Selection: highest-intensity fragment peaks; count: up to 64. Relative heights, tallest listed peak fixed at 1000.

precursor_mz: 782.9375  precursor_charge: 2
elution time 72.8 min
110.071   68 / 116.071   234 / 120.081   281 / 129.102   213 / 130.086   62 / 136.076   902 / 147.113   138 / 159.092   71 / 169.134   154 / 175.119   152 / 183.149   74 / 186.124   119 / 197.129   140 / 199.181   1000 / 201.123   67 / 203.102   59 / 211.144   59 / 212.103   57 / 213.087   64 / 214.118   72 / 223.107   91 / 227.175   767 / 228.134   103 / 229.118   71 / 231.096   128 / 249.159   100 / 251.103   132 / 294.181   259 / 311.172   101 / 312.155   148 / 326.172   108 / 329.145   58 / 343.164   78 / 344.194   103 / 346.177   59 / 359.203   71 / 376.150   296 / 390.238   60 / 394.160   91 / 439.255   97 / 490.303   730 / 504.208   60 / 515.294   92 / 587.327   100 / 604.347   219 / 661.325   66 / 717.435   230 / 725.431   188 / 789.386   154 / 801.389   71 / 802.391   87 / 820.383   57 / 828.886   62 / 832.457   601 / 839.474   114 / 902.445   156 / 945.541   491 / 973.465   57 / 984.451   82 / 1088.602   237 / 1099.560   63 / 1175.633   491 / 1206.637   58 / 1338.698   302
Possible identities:
1. LLYSE[Methyl]IDLNPVFK: fairly high, 90%
Theoretical neutral mass: 1563.8548 Da
Error: +3.6 ppm
Matched intensity: 74%
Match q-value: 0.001
Order not shown by the fragments: P10-V11
Marked peaks: [(120.081, "imm(F)"), (129.102, "y1-H2O"), (130.086, "y1-NH3"), (136.076, "imm(Y)"), (147.113, "y1"), (169.134, "int PV-CO"), (197.129, "int PV"), (199.181, "a2"), (201.123, "int ID-CO"), (203.102, "int SE[Methyl]-CO"), (212.103, "int NP"), (213.087, "int SE[Methyl]-H2O"), (223.107, "int YS-CO"), (227.175, "b2"), (228.134, "int LN"), (229.118, "int ID"), (231.096, "int SE[Methyl]"), (251.103, "int YS"), (294.181, "y2"), (311.172, "int NPV"), (343.164, "int DLN"), (376.150, "int YSE[Methyl]-H2O"), (390.238, "b3"), (394.160, "int YSE[Methyl]"), (490.303, "y4"), (604.347, "y5"), (717.435, "y6"), (832.457, "y7"), (945.541, "y8"), (1088.602, "y9"), (1175.633, "y10"), (1338.698, "y11")]

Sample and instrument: The analysed material came from Maribacter sp. MAR_2009_72. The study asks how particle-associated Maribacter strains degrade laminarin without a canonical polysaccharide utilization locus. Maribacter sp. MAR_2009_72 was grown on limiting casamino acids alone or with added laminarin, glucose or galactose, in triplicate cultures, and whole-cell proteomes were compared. Conditions of this sample: strain: MAR_2009_72 (DSM 29384); material: cells; medium: HaHa_100V with 0.3 g/L casamino acids; treatment: galactose; dose: 2 g/L; time: harvest at OD600 0.25. Protease for the digest: trypsin. Instrument = Q Exactive HF; fragmentation = HCD.